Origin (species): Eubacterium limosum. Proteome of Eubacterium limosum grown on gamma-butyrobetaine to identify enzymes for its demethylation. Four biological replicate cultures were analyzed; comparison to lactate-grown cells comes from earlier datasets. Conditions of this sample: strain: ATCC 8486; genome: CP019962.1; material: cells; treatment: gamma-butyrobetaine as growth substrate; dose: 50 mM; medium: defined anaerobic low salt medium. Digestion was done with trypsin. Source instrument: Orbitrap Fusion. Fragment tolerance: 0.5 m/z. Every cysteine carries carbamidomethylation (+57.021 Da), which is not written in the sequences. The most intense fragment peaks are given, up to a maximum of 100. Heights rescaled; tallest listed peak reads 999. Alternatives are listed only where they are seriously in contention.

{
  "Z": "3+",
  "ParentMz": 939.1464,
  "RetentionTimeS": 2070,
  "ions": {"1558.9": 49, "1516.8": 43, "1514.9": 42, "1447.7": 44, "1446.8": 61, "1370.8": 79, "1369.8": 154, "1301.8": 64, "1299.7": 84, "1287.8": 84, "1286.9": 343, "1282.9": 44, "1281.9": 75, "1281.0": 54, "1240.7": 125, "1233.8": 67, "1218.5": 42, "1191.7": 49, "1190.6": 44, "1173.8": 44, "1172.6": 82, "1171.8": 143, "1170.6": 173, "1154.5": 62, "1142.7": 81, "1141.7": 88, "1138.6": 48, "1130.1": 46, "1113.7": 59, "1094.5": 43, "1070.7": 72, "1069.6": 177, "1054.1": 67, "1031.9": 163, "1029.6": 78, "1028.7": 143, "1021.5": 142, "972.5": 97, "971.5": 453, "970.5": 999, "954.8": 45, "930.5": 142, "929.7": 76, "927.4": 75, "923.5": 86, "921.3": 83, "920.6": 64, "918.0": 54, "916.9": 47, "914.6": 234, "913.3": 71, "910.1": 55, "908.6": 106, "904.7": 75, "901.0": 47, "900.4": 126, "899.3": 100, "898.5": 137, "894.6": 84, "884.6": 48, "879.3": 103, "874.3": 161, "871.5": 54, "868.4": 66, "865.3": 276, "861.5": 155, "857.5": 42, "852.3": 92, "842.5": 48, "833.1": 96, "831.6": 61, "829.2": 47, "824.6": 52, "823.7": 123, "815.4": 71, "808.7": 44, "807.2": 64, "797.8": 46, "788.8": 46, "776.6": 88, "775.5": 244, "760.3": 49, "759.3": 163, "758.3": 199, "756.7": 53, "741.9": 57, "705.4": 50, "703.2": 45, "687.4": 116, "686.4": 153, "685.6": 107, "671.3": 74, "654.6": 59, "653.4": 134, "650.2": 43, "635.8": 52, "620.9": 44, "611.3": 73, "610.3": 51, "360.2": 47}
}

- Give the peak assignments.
  y5 611.3
y8 +PDF 970.5
y9 +V 1069.6
y10 +T 1170.6
y11 +E 1299.7
y12 +F 1446.8
y15^2 +LVE 894.6
b7 775.5
b9 +PG 929.7
b10 +V 1028.7
b11 +L 1141.7
b12 +V 1240.7
b12^2 620.9
b13 +E 1369.8
b13^2 685.6
b14 +F 1516.8
b15^2 +E 823.7
b16^2 +T 874.3
b17^2 +V 923.5
b23^2 1286.9
b6-18 686.4
b17-18^2 914.6
a11 1113.7
b7 M+1 776.6
y8 M+1 971.5
y9 M+1 1070.7
y10 M+1 1171.8
b13 M+1 1370.8
y12 M+1 1447.7

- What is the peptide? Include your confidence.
  RAAELYAPGVLVEFETVPDFTEHPK
ID confidence: 0.99

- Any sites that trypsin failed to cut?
  1 altogether: after R1.

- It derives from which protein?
  Methanol--corrinoid methyltransferase (B2M23_16850, A0AAC9QWL9), residues 73 to 97 (other genes whose proteins hold it: 2).